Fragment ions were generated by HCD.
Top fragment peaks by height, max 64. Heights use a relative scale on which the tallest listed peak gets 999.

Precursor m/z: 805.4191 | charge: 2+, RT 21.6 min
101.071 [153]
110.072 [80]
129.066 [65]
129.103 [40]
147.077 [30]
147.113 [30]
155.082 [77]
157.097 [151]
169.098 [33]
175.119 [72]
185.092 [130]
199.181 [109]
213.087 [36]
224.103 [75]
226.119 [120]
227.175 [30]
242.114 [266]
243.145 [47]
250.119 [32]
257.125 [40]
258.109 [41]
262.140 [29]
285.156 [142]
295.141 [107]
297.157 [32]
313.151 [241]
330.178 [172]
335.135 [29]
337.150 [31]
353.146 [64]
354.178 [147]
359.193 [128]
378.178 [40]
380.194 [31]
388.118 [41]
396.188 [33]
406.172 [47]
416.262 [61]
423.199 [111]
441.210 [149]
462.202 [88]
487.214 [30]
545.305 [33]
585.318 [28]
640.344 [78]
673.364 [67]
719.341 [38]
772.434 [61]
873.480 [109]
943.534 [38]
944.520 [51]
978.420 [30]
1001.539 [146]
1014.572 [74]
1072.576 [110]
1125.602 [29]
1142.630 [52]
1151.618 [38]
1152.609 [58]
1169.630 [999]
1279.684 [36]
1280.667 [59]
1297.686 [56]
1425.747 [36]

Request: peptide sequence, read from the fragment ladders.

A neutral mass of 1608.824 Da follows from the precursor at m/z 805.4191 with charge 2+.

Stepping through the y ions from the C-terminus, beginning from water plus a proton (19.018):
y1 175.119: +156.101 = R
y3 416.262: +241.143 = possibly L/I + Q
y4 545.305: +129.043 = E
y5 673.364: +128.059 = Q
y6 772.434: +99.070 = V
y7 873.480: +101.046 = T
y8 944.520: +71.040 = A
y9 1001.539: +57.019 = G
y10 1072.576: +71.037 = A
y11 1169.630: +97.054 = P
y12 1297.686: +128.056 = Q
y ion 1425.747: +128.061 = possibly Q, or A + G
Mass difference, last y ion to MH+: 184.08 = possibly P + S

b series, read from the N-terminus, starting from a proton (1.007):
b2 185.092: +184.085 = possibly P + S
b3 242.114: +57.022 = G
b4 313.151: +71.037 = A
b5 441.210: +128.059 = Q

That gives [184.085]GAQPAGATVQE[241.143]R; these steps do not settle the rest.

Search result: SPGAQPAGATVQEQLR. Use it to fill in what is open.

Gap 184.085 -> SP (184.085)
Gap 241.143 -> QL (241.143)
Whole peptide: calculated 1608.822 Da, measured 1608.824.

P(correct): 99%
Fragment assignments:
mz,ion
1169.630,y11+
242.114,b3+
313.151,b4+
101.071,Q immonium
157.097,a2+
441.210,b5+
354.178,internal PGAQ
1001.539,y9+
285.156,a4+
185.092,b2+
226.119,internal QP
423.199,b5-H2O+
1072.576,y10+
873.480,y7+
295.141,b4-H2O+
640.344,y12-H2O++
155.082,internal PG
224.103,b3-H2O+
175.119,y1+
673.364,y5+
129.066,internal GA
416.262,y3+
772.434,y6+
1280.667,y12-NH3+
1152.609,y11-NH3+
1297.686,y12+
944.520,y8+
258.109,internal QE
257.125,internal GAQ
1151.618,y11-H2O+
1425.747,y14+
1279.684,y12-H2O+
169.098,internal PA
545.305,y4+
297.157,internal AQP
585.318,y11++